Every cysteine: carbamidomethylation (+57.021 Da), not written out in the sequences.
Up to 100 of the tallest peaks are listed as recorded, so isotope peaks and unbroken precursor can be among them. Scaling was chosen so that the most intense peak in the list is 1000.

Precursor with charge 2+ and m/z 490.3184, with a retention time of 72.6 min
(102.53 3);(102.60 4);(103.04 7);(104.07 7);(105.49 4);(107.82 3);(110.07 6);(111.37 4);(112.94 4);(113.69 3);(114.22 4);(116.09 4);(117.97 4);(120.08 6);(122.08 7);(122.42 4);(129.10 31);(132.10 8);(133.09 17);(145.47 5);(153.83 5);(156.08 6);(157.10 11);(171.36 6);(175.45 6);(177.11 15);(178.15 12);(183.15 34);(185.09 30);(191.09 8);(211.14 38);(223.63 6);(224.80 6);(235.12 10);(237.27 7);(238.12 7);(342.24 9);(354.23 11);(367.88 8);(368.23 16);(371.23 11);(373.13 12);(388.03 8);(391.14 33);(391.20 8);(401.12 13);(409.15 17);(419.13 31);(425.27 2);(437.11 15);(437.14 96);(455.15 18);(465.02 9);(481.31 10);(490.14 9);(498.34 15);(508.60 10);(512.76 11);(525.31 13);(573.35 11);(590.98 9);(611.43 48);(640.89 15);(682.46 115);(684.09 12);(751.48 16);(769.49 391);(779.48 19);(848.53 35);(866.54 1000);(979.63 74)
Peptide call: LPSALRPLL
Match probability: 99%
Explained intensity: 75%
Backbone bonds with an ion: 8 of 8
Protein's organism: Homo sapiens
Neutral mass: 978.622 Da
Order taken from the database: none
Fragment annotation: y1 at 132.10; y3 at 342.24; y4 at 498.34; y5 at 611.43; y6 at 682.46; y7 at 769.49; y8 at 866.54; b2 at 211.14; b7²⁺ at 368.23; b8 at 848.53; y7-H2O at 751.48; a2 at 183.15; p-H2O²⁺ at 481.31; p at 979.63; int(PS-CO) at 157.10; int(PS) at 185.09; int(PSALR) at 525.31

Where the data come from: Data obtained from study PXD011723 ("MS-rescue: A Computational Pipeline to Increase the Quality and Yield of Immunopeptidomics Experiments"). Sample source (organism): Homo sapiens. Experimental condition: strain: Jurkat; material: cells; health: T-cell acute lymphoblastic leukemia; treatment: lysis with sodium deoxycholate; dose: 0.25% (w/v); extract: HLA class I immunoprecipitation (W6/32); fraction: pooled odd fractions. No protease digestion was performed before the peptides were measured. MS used: Orbitrap Fusion Lumos.